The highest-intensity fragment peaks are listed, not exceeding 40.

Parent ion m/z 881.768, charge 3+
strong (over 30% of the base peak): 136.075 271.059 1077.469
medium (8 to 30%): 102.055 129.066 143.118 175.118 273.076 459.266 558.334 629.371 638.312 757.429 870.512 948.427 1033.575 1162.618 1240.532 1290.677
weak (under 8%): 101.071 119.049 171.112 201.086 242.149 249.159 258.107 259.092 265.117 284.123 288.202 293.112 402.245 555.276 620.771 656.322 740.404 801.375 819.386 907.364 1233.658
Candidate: (cam)-LPEGTTYEEYLGAEYLQAVGNIR (likely, 80%)
Neutral mass: 2642.282 Da
Ion assignments: 175.118 = y1, 288.202 = y2, 402.245 = y3, 459.266 = y4, 558.334 = y5, 629.371 = y6, 757.429 = y7, 870.512 = y8, 1033.575 = y9, 1162.618 = y10, 1233.658 = y11, 1290.677 = y12, 171.112 = b1, 555.276 = b5, 656.322 = b6, 819.386 = b7, 948.427 = b8, 1077.469 = b9, 1240.532 = b10, 740.404 = y7-NH3, 638.312 = b6-H2O, 801.375 = b7-H2O, 143.118 = a1, 129.066 = int. GA, 201.086 = int. AE, 242.149 = int. LQ, 258.107 = int. GAE, 259.092 = int. EE, 265.117 = int. TY, 284.123 = int. PEG, 293.112 = int. YE, 101.071 = imm. Q, 102.055 = imm. E, 136.075 = imm. Y

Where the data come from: Sampled organism(s): Rattus norvegicus. Proteolytic enzyme: trypsin.